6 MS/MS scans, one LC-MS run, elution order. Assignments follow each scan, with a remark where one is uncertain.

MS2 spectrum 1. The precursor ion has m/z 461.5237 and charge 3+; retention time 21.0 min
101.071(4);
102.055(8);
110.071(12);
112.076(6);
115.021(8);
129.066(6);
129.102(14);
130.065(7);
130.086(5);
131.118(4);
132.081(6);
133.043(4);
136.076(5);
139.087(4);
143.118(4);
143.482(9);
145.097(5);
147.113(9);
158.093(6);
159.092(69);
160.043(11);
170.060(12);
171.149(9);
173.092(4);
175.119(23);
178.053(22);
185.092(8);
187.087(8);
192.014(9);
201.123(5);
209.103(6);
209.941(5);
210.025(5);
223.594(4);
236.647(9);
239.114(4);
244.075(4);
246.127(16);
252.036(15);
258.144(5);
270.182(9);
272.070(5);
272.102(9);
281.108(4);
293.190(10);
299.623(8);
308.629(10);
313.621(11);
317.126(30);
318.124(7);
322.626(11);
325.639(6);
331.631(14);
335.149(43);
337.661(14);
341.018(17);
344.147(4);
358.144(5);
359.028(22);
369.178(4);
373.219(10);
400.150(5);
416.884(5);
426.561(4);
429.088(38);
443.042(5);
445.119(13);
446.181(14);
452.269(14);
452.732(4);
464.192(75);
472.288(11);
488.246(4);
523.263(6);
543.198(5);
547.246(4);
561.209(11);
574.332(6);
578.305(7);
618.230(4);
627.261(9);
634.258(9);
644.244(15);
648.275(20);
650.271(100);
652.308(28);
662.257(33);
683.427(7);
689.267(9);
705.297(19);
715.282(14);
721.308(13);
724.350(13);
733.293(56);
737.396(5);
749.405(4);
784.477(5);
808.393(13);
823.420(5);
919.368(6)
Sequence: (+42.01)-SC(+57.02)RDTAWEC(+57.02)R (prob. 90%)
Chemical formula: C54H83N19O20S2
Assignments:
175.119  y1 +R
335.149  y2 +C(+57.02)
464.192  y3 +E
650.271  y4 +W
325.639  y4++
721.308  y5 +A
547.246  y8++ +RDT
627.261  y9++ +C(+57.02)
446.181  b3 +(+42.01)-SC(+57.02)R
223.594  b3++
561.209  b4 +D
281.108  b4++
662.257  b5 +T
331.631  b5++
733.293  b6 +A
919.368  b7 +W
158.093  y1-NH3
318.124  y2-NH3
317.126  y4-NH3++
272.070  b2-H2O
543.198  b4-H2O
272.102  b4-H2O++
644.244  b5-H2O
322.626  b5-H2O++
715.282  b6-H2O
358.144  b6-H2O++
102.055  a1
634.258  a5
705.297  a6
145.097  internal TA-CO
173.092  internal TA
133.043  immonium C(cam)
159.092  immonium W

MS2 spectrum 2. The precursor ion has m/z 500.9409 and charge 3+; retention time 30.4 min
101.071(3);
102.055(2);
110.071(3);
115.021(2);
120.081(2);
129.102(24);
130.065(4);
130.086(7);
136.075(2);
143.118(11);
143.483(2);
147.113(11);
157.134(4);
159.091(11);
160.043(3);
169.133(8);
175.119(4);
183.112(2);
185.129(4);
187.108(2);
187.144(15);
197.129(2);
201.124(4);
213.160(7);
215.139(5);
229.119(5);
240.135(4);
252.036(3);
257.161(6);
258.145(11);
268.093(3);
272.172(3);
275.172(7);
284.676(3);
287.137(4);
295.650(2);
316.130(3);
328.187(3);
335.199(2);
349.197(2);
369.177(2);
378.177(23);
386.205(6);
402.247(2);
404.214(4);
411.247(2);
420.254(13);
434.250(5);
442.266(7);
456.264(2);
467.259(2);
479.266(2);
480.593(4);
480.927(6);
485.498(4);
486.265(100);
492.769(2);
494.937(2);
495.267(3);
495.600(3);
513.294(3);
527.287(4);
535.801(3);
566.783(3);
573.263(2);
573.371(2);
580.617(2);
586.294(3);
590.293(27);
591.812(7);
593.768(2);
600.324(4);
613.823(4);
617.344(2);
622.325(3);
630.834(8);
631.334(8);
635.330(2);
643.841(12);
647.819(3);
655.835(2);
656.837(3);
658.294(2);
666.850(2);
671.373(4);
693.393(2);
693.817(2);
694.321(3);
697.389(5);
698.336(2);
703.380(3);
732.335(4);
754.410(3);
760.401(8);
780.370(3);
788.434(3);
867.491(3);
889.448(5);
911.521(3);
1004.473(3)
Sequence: unknown

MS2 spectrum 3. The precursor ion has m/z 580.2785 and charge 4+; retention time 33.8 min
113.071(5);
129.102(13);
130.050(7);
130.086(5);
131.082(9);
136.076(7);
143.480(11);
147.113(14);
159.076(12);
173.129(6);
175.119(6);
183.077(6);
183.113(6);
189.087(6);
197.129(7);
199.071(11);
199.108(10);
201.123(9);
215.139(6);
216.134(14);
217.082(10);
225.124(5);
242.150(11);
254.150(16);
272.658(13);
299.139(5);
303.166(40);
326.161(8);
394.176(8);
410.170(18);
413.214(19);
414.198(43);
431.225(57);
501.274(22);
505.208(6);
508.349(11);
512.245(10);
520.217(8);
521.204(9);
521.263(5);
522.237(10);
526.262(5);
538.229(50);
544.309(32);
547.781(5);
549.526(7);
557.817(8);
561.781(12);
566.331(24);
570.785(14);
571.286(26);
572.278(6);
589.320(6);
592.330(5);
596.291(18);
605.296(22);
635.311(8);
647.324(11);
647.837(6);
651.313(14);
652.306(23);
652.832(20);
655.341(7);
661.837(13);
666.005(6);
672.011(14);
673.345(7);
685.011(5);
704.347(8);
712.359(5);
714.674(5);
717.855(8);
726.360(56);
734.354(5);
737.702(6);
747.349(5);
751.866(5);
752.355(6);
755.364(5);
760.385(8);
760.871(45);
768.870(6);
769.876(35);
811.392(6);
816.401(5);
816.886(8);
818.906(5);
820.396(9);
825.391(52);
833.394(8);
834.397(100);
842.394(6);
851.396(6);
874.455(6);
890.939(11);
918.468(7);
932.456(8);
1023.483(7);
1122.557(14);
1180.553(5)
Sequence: no reliable match

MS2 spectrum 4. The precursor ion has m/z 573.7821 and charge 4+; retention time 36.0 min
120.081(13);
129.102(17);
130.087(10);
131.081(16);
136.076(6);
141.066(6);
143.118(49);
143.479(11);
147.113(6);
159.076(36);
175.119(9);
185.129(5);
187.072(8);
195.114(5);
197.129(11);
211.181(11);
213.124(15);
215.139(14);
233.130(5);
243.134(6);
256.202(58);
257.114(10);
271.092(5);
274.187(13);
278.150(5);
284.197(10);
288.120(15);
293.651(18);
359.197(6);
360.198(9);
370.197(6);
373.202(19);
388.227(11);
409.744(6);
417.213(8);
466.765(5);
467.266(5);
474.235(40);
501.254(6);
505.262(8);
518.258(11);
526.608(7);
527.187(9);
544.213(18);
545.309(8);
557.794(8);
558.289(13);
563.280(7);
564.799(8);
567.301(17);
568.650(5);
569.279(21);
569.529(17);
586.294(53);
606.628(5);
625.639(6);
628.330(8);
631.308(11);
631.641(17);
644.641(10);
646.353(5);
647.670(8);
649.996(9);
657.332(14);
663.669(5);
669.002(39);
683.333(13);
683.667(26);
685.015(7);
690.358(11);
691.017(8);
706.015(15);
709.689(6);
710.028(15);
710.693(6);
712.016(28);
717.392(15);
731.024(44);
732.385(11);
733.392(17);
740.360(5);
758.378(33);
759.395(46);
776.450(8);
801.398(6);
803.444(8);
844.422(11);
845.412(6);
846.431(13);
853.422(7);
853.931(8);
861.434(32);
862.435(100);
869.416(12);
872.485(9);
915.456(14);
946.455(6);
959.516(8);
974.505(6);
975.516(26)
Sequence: TGELE(+57.02)ENKDIM(+15.99)LEAKDEVR (prob. 35%); else TGELEENK(+57.02)DIM(+15.99)LEAKDEVR (prob. 20%); else TGELEENKD(+57.02)IM(+15.99)LEAKDEVR (prob. 10%); else TGELEE(+57.02)NKDIM(+15.99)LEAKDEVR (prob. 10%); else another sequence or form (prob. 25%)
Assignments under the best match:
175.119  y1 +R
274.187  y2 +V
518.258  y4 +DE
646.353  y5 +K
717.392  y6 +A
359.197  y6++
846.431  y7 +E
959.516  y8 +L
853.422  y14++
946.455  y15++ +E(+57.02)
631.308  y15+++
669.002  y16+++ +L
712.016  y17+++ +E
731.024  y18+++ +G
159.076  b2 +TG
288.120  b3 +E
844.422  y14-H2O++
141.066  b2-H2O
131.081  a2
569.529  precursor-NH3++++
631.641  y15+++ 13C
853.931  y14++ 13C

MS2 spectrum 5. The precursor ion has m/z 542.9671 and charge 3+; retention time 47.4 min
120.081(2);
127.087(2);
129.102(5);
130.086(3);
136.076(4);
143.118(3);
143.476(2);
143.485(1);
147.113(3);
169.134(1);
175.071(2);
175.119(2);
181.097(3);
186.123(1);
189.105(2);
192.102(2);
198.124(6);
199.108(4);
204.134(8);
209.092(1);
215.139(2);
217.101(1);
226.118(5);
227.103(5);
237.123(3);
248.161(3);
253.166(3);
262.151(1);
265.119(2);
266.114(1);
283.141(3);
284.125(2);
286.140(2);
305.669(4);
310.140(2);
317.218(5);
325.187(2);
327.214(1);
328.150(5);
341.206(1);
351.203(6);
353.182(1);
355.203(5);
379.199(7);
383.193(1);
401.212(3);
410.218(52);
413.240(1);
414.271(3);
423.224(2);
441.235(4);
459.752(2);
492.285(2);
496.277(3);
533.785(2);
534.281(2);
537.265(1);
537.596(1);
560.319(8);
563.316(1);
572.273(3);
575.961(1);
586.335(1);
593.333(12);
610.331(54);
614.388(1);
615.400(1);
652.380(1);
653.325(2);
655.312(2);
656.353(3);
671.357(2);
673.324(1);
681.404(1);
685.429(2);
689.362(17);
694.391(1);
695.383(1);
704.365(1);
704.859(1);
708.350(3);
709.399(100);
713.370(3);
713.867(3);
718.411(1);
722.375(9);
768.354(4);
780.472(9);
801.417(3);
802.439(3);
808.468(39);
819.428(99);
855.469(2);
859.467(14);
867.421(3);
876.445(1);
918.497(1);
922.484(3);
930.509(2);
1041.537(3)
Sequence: (+57.02)-IRPADVVPETIMTK (prob. 50%); else IRPAD(+57.02)VVPETIMTK (prob. 20%); else another sequence or form (prob. 30%)
Assignments under the best match:
147.113  y1 +K
248.161  y2 +T
379.199  y3 +M
492.285  y4 +I
593.333  y5 +T
722.375  y6 +E
819.428  y7 +P
410.218  y7++
918.497  y8 +V
459.752  y8++
327.214  b2 +(+57.02)-IR
610.331  b5 +PAD
305.669  b5++
709.399  b6 +V
355.203  b6++
808.468  b7 +V
129.102  y1-H2O
130.086  y1-NH3
181.097  y3-H2O++
704.365  y6-H2O
801.417  y7-H2O
401.212  y7-H2O++
143.118  a1
681.404  a6
780.472  a7
199.108  internal PE-CO
209.092  internal PE-H2O
215.139  internal TI
227.103  internal PE
284.125  internal PAD
286.140  internal ADV
310.140  internal PET-H2O
328.150  internal PET
383.193  internal PADV
441.235  internal PETI
572.273  internal PETIM
673.324  internal PETIMT

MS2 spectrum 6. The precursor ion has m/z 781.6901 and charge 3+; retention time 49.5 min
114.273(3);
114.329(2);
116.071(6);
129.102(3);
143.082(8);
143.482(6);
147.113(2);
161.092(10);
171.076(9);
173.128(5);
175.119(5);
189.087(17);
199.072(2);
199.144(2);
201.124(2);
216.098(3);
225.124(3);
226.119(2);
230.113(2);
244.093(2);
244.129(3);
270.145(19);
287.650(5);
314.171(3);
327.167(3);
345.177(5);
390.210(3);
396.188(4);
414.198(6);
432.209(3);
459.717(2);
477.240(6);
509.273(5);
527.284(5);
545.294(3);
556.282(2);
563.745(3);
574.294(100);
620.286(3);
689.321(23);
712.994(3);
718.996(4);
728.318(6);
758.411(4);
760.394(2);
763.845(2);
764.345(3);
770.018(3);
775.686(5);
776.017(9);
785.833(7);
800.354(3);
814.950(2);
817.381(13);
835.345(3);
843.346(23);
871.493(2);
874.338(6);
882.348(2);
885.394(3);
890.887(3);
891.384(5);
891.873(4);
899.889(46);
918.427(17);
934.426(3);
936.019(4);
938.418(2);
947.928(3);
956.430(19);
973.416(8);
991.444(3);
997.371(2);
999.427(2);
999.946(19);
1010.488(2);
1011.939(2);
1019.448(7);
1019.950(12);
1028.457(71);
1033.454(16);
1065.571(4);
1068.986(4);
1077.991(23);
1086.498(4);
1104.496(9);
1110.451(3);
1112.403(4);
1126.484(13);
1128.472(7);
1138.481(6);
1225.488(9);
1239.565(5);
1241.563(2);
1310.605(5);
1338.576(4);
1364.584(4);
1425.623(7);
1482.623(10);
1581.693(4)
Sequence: no reliable match

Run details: Sampled organism(s): Caenorhabditis elegans. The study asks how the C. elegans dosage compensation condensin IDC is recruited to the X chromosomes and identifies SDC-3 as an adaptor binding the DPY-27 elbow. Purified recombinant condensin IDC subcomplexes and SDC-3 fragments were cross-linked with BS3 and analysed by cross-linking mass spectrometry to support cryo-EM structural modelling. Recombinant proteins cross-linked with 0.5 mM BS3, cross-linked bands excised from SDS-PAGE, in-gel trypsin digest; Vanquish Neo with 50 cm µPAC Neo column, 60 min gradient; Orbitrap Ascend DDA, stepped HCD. Recorded for this sample: treatment: BS3 cross-linking; dose: 0.5 mM BS3; extract: in-gel trypsin digest of cross-linked bands. Cleavage enzyme: trypsin. The peptides were measured on Orbitrap Ascend.